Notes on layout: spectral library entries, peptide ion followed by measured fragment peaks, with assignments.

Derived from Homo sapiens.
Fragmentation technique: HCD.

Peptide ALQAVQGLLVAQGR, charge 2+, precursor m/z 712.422
101.07 <31> [imm. Q] 120.08 <15> 129.10 <7>
136.08 <10> 147.11 <6> 155.08 <5>
157.13 <22> [a2] 171.11 <4> [internal AV] 172.11 <6> [internal QA-CO]
175.12 <8> [y1] 185.13 <16> [b2] 200.10 <17> [internal QA]
204.13 <4> 232.14 <10> [y2] 242.15 <10> [internal LQ]
282.14 <5> 299.17 <13> [internal QAV] 313.19 <49> [b3]
339.20 <4> 341.18 <10> 353.18 <5>
360.20 <9> [y3] 370.21 <8> 384.22 <48> [b4]
412.25 <4> [internal LQAV] 431.24 <26> [y4] 438.27 <4>
455.30 <8> [a5] 483.29 <15> [b5] 530.30 <22> [y5]
611.35 <10> [b6] 643.39 <27> [y6] 756.47 <10> [y7]
813.49 <72> [y8] 923.54 <5> 924.53 <14> [y9-NH3]
941.55 <100> [y9] 1040.62 <39> [y10] 1111.66 <43> [y11]
1239.72 <6> [y12]
Confidence in the match: almost certain, 99%

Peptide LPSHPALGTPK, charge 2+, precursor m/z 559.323
110.07 <34> [imm. H] 120.08 <14> 129.10 <27> [y1-H2O]
136.08 <11> 143.12 <39> [internal LG-CO] 147.11 <13> [y1]
171.11 <13> [internal LG] 175.12 <11> 183.15 <14> [a2]
187.14 <20> 201.12 <16> 211.14 <12> [b2]
225.10 <16> [internal SH] 226.15 <17> [y2-H2O] 244.17 <56> [y2]
322.15 <14> [internal PSH] 401.73 <12> [y8-H2O(2+)] 407.24 <14> [a4]
410.74 <24> [y8(2+)] 435.24 <24> [b4] 493.77 <28> [y10-H2O(2+)]
501.30 <10> 502.78 <69> [y10(2+)] 517.26 <15>
550.32 <32> [prec-H2O(2+)] 598.36 <22> 645.31 <13>
645.82 <13> 665.40 <21> [y7-H2O] 668.33 <11>
683.41 <100> [y7] 752.38 <13> 797.38 <27>
856.47 <13> [b9-H2O] 874.48 <18> [b9] 890.48 <10> [y9-NH3]
896.45 <20> 907.50 <34> [y9] 1004.54 <11>
1033.51 <14>
Confidence in the match: almost certain, 99%